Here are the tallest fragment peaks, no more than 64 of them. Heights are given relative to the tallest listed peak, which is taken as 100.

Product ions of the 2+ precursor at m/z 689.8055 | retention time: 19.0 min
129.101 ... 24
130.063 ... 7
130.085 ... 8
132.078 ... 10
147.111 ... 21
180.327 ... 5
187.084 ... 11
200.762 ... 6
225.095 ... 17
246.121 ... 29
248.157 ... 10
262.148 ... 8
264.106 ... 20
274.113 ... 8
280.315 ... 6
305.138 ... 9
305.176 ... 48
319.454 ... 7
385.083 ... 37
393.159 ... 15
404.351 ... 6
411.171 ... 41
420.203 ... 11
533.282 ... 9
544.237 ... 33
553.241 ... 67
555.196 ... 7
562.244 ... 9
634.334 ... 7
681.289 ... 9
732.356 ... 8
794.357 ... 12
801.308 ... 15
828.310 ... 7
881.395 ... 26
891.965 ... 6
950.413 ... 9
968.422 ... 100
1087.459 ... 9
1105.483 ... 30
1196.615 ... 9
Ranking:
  SWHSSC[Carbamidomethyl]TLDGTK: 0.99
Elemental formula: C57H87N17O21S
Theoretical neutral mass: 1377.5983 Da
Precursor error: -1.4 ppm
Cleavages seen: 10 of 11
Order not shown by the fragments: S1-W2
Assigned peaks: 129.10 [y1-H2O+] | 130.09 [y1-NH3+] | 147.11 [y1+] | 225.10 [HS internal] | 246.12 [a2+] | 248.16 [y2+] | 274.11 [b2+] | 305.18 [y3+] | 393.16 [b3-H2O+] | 411.17 [b3+] | 420.20 [y4+] | 533.28 [y5+] | 544.24 [y10-H2O++] | 553.24 [y10++] | 634.33 [y6+] | 681.29 [precursor-NH3++] | 794.36 [y7+] | 828.31 [b7-H2O+] | 881.40 [y8+] | 950.41 [y9-H2O+] | 968.42 [y9+] | 1087.46 [y10-H2O+] | 1105.48 [y10+]

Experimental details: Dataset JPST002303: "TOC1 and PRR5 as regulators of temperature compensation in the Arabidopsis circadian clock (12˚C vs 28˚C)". The analysed material came from Arabidopsis thaliana. Enzyme: trypsin. Measured on Orbitrap Exploris 480 (HCD).